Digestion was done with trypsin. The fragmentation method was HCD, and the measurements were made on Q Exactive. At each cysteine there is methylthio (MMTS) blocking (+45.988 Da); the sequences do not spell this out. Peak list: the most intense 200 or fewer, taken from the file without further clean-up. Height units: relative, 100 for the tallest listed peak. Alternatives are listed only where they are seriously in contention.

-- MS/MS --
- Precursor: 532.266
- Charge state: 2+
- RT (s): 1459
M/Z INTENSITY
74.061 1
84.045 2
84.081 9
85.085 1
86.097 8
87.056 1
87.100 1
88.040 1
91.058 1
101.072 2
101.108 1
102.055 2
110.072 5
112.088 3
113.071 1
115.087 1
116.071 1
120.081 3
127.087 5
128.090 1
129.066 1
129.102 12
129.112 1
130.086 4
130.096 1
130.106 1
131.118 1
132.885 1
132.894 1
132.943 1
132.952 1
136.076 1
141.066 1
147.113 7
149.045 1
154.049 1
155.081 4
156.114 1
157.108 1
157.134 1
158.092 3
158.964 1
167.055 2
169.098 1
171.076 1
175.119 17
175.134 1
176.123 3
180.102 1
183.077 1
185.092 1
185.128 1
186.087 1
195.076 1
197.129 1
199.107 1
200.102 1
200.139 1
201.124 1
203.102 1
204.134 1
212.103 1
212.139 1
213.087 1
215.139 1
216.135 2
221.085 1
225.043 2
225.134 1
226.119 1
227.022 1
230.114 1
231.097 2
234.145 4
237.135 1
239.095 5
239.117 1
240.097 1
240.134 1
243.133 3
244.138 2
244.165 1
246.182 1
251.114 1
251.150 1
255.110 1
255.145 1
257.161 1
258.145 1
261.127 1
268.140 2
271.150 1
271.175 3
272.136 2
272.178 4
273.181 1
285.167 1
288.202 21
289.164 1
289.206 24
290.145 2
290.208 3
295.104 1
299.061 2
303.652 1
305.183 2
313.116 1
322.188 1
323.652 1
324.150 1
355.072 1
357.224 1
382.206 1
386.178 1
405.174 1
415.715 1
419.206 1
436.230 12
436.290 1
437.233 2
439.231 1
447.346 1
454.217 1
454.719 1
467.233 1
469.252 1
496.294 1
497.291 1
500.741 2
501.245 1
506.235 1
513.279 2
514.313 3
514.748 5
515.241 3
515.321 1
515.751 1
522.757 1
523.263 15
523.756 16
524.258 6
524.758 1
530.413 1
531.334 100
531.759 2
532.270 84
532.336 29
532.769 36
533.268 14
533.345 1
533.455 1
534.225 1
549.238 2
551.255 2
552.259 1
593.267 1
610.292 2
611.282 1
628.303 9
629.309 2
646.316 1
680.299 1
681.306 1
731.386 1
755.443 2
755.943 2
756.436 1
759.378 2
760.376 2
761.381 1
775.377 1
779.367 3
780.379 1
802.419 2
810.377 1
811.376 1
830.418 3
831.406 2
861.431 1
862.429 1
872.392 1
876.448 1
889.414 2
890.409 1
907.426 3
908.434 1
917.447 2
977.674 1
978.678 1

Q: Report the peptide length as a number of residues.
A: The peptide is 8 residues long.

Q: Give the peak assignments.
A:
- E-18 immonium, 84.045
- N immonium, 87.056
- D immonium, 88.040
- a1, 101.072
- E immonium, 102.055
- R-17 immonium, 112.088
- F immonium, 120.081
- R immonium, 129.112
- y1-18, 157.108
- y1-17, 158.092
- y1, 175.119
- y1 isotope, 176.123
- b2-17, 268.140
- y2-18, 271.150
- y2-17, 272.136
- b2, 285.167
- y2, 289.164
- y3-17, 419.206
- y3, 436.230
- y3 isotope, 437.233
- b4, 513.279
- prec-18^2, 523.263
- prec-17^2, 523.756
- prec-17^2 isotope, 524.258
- prec-17^2 2nd isotope, 524.758
- prec^2, 532.270
- prec^2 isotope, 532.769
- prec^2 2nd isotope, 533.268
- y4-17, 534.225
- y4, 551.255
- y4 isotope, 552.259
- b5-18, 610.292
- b5-17, 611.282
- b5, 628.303
- b5 isotope, 629.309
- y5, 680.299
- y5 isotope, 681.306
- b6, 775.377
- y6, 779.367
- b7-17, 872.392
- b7, 889.414
- b7 isotope, 890.409
- y7-18, 917.447

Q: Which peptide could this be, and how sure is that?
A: QRVEDFNR
Conf.: 99%

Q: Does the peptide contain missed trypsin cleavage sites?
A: Cleavage was missed after R2, for a total of 1.

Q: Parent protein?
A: Protein FAM32A (FAM32A, Q9Y421), residues 87 to 94.

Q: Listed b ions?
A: b2, b4, b5, b6 and b7.

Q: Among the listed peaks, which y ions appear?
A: y1, y2, y3, y4, y5 and y6.